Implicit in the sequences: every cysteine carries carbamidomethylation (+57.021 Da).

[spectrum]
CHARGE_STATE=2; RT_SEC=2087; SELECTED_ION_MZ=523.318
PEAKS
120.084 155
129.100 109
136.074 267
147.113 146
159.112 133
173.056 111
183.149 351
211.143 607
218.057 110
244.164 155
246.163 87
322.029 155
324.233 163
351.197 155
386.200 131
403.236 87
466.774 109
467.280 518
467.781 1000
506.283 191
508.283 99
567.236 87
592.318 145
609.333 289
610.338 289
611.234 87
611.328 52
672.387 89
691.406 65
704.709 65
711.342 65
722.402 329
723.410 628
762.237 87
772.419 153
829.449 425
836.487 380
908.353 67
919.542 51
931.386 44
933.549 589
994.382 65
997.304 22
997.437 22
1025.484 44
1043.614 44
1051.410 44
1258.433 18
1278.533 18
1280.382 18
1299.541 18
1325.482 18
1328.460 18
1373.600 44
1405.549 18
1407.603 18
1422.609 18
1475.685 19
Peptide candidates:
1) IPLITYTPK - 0.99
PTMs: none
Elemental formula: C51H84N10O13
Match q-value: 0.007
Observed mass: 1044.621 Da
Fragment annotation:
| m/z | ion |
|---|---|
| 136.07 | immonium Y |
| 147.11 | y1 |
| 183.15 | a2 |
| 211.14 | b2 |
| 244.16 | y2 |
| 324.23 | b3 |
| 466.77 | y8++ |
| 508.28 | y4 |
| 609.33 | y5 |
| 722.40 | y6 |

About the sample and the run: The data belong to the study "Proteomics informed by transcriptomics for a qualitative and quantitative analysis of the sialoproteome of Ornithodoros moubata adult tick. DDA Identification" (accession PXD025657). Derived from Ornithodoros moubata. Experimental condition: material: saliva; time: adult. Cleaved with trypsin. The measurements were made on TripleTOF 6600.